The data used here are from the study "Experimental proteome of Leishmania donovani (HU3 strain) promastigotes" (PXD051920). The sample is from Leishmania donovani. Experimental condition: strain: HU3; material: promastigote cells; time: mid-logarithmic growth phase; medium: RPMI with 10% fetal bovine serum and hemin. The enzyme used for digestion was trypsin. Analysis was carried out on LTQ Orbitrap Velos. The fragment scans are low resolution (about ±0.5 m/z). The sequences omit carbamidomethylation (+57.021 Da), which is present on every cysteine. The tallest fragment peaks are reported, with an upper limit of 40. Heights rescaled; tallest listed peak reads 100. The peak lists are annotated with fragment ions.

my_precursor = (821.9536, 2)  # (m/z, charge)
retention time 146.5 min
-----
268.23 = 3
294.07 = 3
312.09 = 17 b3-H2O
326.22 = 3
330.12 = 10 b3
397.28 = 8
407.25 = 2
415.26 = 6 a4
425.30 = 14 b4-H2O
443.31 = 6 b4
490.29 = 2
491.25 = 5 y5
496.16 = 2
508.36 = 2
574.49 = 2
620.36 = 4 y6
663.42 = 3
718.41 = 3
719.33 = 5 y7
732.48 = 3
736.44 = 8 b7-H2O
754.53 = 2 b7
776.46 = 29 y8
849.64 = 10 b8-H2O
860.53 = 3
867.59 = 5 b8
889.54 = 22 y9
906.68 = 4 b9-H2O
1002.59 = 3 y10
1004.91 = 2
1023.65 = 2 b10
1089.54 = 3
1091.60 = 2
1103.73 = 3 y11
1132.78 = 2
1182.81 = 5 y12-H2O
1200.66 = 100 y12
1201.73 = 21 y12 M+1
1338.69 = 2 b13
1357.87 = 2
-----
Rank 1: VETIPTLIGVEADTGK 99%
Precursor mass error: +6.2 ppm
Cleavages seen: 10 of 15
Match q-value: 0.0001
Order not fixed by the main ion series: V1-T3, A12-D13, T14-K16